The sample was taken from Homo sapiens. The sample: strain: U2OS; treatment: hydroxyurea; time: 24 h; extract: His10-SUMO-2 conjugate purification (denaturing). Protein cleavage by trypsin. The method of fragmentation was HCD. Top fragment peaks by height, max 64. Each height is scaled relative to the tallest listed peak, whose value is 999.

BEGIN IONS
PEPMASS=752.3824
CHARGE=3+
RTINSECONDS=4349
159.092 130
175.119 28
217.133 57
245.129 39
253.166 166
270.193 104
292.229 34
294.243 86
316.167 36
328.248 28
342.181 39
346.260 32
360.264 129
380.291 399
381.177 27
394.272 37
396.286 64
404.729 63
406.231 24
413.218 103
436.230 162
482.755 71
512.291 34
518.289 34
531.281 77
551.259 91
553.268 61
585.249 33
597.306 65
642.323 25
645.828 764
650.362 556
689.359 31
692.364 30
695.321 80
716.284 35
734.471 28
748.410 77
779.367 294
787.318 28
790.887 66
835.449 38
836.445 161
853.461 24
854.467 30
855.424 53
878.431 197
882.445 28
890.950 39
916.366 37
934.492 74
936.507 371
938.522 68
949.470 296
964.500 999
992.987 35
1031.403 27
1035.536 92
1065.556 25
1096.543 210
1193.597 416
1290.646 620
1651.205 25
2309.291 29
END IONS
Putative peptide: IRPPADWQPPFAVEVDNFR via the M+1 peak
Est. probability: 0.90
Not ruled out: n/a
Mods: none
Molecular formula: C105H152N28O28
Backbone bonds with an ion: 12 of 18
Observed mass: 2254.125 Da (M+1 peak)
Fragment annotation:
immonium W: 159.092
y1: 175.119
internal-PF-CO: 217.133
internal-PF: 245.129
b2-NH3: 253.166
b2: 270.193
internal-PFA: 316.167
internal-PPF: 342.181
internal-PPAD: 381.177
internal-PPFA: 413.218
y3: 436.230
b8++: 482.755
internal-PPFAV: 512.291
b9++: 531.281
y4: 551.259
y10++: 597.306
y11++: 645.828
b6: 650.362
internal-PPADWQ: 695.321
y6: 779.367
b7: 836.445
y7: 878.431
a8: 936.507
y8: 949.470
b8: 964.500
y17++: 992.987
y9: 1096.543
y10: 1193.597
y11: 1290.646